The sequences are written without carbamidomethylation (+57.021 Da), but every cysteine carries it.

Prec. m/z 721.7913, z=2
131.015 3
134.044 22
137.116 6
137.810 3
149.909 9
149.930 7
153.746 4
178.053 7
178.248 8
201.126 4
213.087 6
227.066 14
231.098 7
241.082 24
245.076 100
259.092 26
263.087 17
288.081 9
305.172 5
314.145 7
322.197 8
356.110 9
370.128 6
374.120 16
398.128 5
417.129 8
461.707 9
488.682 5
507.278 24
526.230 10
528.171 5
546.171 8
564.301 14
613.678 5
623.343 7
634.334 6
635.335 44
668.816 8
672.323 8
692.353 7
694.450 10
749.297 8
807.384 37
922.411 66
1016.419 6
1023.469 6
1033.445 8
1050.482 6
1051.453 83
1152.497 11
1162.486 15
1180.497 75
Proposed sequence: K[+8.0142]GQGGAGAGDDEEED
Assignment confidence: very high, 99%
PTMs: a heavy SILAC label on K1 | Precursor error: -0.3 ppm | Matched intensity: 78% | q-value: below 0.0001 | Taxon: Homo sapiens | Neutral mass: 1441.568 Da | Order taken from the database: K1-Q3, G4-A6
Annotation:
131.015 3 n/a
134.044 22 y1
137.116 6 n/a
137.810 3 n/a
149.909 9 n/a
149.930 7 n/a
153.746 4 n/a
178.053 7 n/a
178.248 8 n/a
201.126 4 n/a
213.087 6 n/a
227.066 14 n/a
231.098 7 int. EE-CO
241.082 24 int. EE-H2O
245.076 100 y2-H2O
259.092 26 int. EE
263.087 17 y2
288.081 9 int. GDD
305.172 5 b3-NH3
314.145 7 int. QGGA
322.197 8 b3
356.110 9 n/a
370.128 6 n/a
374.120 16 y3-H2O
398.128 5 n/a
417.129 8 int. GDDE
461.707 9 b11++
488.682 5 n/a
507.278 24 b6
526.230 10 b12++
528.171 5 n/a
546.171 8 n/a
564.301 14 b7
613.678 5 n/a
623.343 7 n/a
634.334 6 n/a
635.335 44 b8
668.816 8 n/a
672.323 8 n/a
692.353 7 b9
694.450 10 n/a
749.297 8 n/a
807.384 37 b10
922.411 66 b11
1016.419 6 n/a
1023.469 6 n/a
1033.445 8 b12-H2O
1050.482 6 n/a
1051.453 83 b12
1152.497 11 a13
1162.486 15 b13-H2O
1180.497 75 b13

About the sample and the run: Sample species: Homo sapiens. Sample details: strain: PC-3; material: cells; extract: streptavidin pull-down of APEX-biotinylated proteins; silac mix: light empty-vector APEX control and heavy APEX-G3BP1. Digestion enzyme: trypsin. MS2 spectra: HCD, acquired on Orbitrap Fusion Lumos.